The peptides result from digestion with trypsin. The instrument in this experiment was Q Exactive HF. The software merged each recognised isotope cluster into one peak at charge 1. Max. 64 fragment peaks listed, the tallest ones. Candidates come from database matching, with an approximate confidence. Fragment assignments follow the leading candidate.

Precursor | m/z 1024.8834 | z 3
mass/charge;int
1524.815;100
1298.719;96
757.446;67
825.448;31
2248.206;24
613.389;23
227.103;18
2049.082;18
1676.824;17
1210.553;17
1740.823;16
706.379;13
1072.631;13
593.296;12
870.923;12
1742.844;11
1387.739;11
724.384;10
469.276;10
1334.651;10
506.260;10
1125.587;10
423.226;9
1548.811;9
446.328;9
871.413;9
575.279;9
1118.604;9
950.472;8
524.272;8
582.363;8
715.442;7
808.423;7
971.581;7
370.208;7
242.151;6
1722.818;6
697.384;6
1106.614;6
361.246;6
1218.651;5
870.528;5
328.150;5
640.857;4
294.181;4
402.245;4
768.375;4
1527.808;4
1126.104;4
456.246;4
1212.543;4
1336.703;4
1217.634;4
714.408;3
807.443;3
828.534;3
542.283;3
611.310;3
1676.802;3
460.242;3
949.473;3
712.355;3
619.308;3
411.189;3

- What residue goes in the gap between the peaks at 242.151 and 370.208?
  The residue mass of glutamine (Q) is 128.059, which matches the gap of 128.057.

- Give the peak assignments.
  y14 at 1524.815, y12 at 1298.719, y7 at 757.446, b7 at 825.448, y21 at 2248.206, PE internal at 227.103, y10 at 1072.631, b4 at 469.276, PPVE internal at 423.226, b14 at 1548.811, b10 at 1118.604, PPVET internal at 524.272, b5 at 582.363, b7-NH3 at 808.423, y9 at 971.581, b3 at 370.208, b2 at 242.151, b6 at 697.384, y3 at 361.246, y8 at 870.528, PET internal at 328.150, y12-H2O 2+ at 640.857, PPV internal at 294.181, QVLD internal at 456.246, b7-H2O at 807.443, PETTI internal at 542.283

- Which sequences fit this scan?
  1. LQQVLDQPPVETSLPEPETTIPEAVTIK: 99%

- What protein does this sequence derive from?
  Thymopoietin b (tmpob, Q503J3), residues 130 to 157.